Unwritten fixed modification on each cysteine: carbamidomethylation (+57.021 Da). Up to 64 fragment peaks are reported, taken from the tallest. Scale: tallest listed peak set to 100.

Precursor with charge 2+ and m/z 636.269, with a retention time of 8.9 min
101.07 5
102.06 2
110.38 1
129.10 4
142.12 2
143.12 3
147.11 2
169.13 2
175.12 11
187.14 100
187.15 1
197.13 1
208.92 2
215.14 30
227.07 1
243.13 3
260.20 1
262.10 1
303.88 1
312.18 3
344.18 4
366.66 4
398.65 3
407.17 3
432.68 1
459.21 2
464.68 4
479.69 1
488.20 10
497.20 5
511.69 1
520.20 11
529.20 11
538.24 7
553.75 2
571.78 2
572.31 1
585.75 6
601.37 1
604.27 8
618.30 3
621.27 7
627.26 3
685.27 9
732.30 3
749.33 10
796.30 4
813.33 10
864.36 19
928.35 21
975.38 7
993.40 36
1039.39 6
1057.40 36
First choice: TLEDQM(ox)N(-nh3)EHR, likely, 70% / something else, unlikely, 30%
Precursor neutral mass: 1270.523 Da
Marked peaks:
- y1, 175.12
- y2, 312.18
- y4, 538.24
- y5, 685.27
- y6, 813.33
- y6++, 407.17
- y7, 928.35
- y7++, 464.68
- y8, 1057.40
- y8++, 529.20
- y9++, 585.75
- b2, 215.14
- b3, 344.18
- b4, 459.21
- y5-CH4SO, 621.27
- y6-CH4SO, 749.33
- y6-NH3, 796.30
- y6-NH3++, 398.65
- y7-CH4SO, 864.36
- y7-CH4SO++, 432.68
- y8-CH4SO, 993.40
- y8-H2O, 1039.39
- y8-CH4SO++, 497.20
- y8-H2O++, 520.20
- y9-CH4SO++, 553.75
- b2-H2O, 197.13
- a2, 187.14
- precursor-CH4SO++, 604.27
- precursor-H2O++, 627.26
- int. N(-nh3)E, 227.07
- int. LE, 243.13
- Imm-Q, 101.07
- Imm-E, 102.06

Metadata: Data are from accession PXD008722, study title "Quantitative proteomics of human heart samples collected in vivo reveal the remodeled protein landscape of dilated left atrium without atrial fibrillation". Sample: Homo sapiens. Sample details: material: right atrium biopsy; clinical group: mitral valve regurgitation; fraction: 8. Protease for the digest: trypsin. Fragmentation: HCD; instrument: Q Exactive.